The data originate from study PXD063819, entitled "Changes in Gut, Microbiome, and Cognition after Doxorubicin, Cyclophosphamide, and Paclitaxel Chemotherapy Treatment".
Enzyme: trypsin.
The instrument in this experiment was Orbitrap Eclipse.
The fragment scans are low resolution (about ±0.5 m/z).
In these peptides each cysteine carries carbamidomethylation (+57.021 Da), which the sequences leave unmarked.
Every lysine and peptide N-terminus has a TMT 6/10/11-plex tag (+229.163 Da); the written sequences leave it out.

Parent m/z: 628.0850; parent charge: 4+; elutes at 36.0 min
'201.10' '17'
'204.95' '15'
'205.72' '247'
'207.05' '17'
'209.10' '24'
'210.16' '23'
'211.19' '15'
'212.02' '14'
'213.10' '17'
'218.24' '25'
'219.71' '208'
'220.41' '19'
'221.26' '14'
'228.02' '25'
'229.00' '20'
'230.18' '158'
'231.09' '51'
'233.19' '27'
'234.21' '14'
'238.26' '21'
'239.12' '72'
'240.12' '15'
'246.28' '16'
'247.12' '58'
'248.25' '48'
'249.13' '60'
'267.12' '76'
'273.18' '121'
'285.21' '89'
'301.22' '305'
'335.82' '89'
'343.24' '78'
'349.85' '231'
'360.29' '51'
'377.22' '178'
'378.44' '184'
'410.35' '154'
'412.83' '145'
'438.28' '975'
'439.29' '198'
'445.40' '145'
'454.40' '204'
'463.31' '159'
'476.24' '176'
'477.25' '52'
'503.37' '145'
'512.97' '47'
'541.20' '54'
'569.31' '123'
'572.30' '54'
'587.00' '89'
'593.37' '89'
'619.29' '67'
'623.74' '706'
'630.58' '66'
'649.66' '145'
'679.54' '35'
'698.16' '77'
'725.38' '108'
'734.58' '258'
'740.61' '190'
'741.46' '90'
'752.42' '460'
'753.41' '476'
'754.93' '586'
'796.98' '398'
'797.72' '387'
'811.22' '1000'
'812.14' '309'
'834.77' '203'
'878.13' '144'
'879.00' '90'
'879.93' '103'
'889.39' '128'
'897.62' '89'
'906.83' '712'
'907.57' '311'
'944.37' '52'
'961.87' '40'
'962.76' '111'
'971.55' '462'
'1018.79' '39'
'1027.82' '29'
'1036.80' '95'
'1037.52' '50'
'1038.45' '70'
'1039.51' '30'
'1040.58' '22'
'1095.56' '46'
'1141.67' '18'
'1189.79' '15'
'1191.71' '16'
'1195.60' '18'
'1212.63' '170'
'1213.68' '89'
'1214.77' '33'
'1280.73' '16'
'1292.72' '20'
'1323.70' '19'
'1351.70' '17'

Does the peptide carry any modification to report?
Nope.

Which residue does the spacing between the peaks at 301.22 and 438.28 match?
Gap of 137.06 observed, consistent with residue mass 137.06 for histidine (H).

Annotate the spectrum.
377.22 -> y3 | 476.24 -> y4 | 752.42 -> y6 | 889.39 -> y7 | 445.40 -> y7++ | 1212.63 -> y10 | 734.58 -> y12++ | 834.77 -> y14++ | 878.13 -> y15++ | 906.83 -> y16++ | 1036.80 -> y18++ | 301.22 -> b1 | 438.28 -> b2 | 219.71 -> b2++ | 569.31 -> b3 | 285.21 -> b3++ | 349.85 -> b4++ | 378.44 -> b5++ | 649.66 -> b10++ | 503.37 -> b12+++ | 811.22 -> b13++ | 879.93 -> b14++ | 587.00 -> b14+++ | 725.38 -> y12-H2O++ | 897.62 -> y16-H2O++ | 410.35 -> a2 | 273.18 -> a1 or y2-NH3 | 623.74 -> p-H2O++++ | 439.29 -> b2 isotope | 477.25 -> y4 isotope | 1213.68 -> y10 isotope

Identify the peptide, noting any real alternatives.
  AHMEGSTVVRPLLHEFVSDR: very high

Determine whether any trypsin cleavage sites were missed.
None were missed.